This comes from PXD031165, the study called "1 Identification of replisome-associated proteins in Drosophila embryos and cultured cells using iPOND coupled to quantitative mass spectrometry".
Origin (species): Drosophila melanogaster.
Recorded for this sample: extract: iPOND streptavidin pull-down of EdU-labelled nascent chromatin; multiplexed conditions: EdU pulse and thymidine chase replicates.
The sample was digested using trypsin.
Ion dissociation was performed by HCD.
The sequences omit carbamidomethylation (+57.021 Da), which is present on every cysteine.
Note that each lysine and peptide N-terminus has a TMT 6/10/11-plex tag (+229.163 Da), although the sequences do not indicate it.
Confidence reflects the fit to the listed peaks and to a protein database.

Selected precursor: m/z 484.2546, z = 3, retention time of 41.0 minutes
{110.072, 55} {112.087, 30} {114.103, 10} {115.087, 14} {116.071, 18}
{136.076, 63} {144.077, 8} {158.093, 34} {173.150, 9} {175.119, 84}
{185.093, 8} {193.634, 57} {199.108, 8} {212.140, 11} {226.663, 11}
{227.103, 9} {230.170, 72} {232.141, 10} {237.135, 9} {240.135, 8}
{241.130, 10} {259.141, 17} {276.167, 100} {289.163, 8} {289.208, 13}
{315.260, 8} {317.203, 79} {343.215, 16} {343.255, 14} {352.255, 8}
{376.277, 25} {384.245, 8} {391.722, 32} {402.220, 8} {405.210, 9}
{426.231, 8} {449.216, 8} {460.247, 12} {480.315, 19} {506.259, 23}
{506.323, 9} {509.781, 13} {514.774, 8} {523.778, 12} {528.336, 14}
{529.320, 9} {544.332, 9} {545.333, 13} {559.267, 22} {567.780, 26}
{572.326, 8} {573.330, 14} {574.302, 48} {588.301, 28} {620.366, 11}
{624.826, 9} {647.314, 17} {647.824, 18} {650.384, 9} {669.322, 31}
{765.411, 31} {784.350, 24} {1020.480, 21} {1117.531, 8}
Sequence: SPPRDYTETR
P(correct): 99%
Mods: only the fixed ones; Formula: C59[13C]4H100N17[15N]O21; Theoretical neutral mass: 1449.7415 Da; Error: +0.3 ppm; Backbone bonds with an ion: 7 of 9
Peak annotations:
m/z 175.12: y1 +R
m/z 276.17: y2 +T
m/z 405.21: y3 +E
m/z 506.26: y4 +T
m/z 669.32: y5 +Y
m/z 784.35: y6 +D
m/z 567.78: y9++ +PPR
m/z 317.20: b1 +S
m/z 391.72: b5++
m/z 523.78: b7++ +YT
m/z 588.30: b8++ +E
m/z 158.09: y1-NH3
m/z 259.14: y2-NH3
m/z 1020.48: y8-NH3
m/z 1117.53: y9-NH3
m/z 559.27: y9-NH3++
m/z 650.38: b4-NH3
m/z 765.41: b5-NH3
m/z 514.77: b7-H2O++
m/z 289.21: a1
m/z 112.09: imm(R-NH3)
m/z 136.08: imm(Y)
m/z 230.17: whole tag